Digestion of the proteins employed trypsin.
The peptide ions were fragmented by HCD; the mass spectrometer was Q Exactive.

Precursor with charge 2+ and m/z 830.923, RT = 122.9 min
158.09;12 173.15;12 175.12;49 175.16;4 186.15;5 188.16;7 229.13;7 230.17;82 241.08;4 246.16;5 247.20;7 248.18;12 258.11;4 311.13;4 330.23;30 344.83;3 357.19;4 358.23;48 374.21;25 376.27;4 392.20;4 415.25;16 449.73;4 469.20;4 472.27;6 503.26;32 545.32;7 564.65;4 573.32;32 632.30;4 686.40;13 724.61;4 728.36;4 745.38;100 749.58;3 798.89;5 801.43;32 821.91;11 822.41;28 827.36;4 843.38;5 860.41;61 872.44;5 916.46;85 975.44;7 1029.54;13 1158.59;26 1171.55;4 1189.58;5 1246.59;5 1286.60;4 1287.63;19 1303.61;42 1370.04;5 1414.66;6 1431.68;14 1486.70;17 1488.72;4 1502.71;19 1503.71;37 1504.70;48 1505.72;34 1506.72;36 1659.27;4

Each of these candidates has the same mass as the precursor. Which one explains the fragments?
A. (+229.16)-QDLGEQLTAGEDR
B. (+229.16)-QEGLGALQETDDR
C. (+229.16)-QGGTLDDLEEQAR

(C)

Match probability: 99%
Identified fragments: y1-NH3 158.09 | y1 175.12 | y2-NH3 229.13 | cleaved tag 230.17 | y2 246.16 | int EQ 258.11 | a1 330.23 | y3-NH3 357.19 | b1 358.23 | y3 374.21 | b2 415.25 | b3 472.27 | y4 503.26 | a4 545.32 | b4 573.32 | y5 632.30 | b5 686.40 | y6-NH3 728.36 | y6 745.38 | b6 801.43 | precursor-H2O 2+ 821.91 | precursor-NH3 2+ 822.41 | y7-NH3 843.38 | y7 860.41 | b7 916.46 | y8 975.44 | b8 1029.54 | b9 1158.59 | y10 1189.58 | y11 1246.59 | y12-NH3 1286.60 | b10 1287.63 | y12 1303.61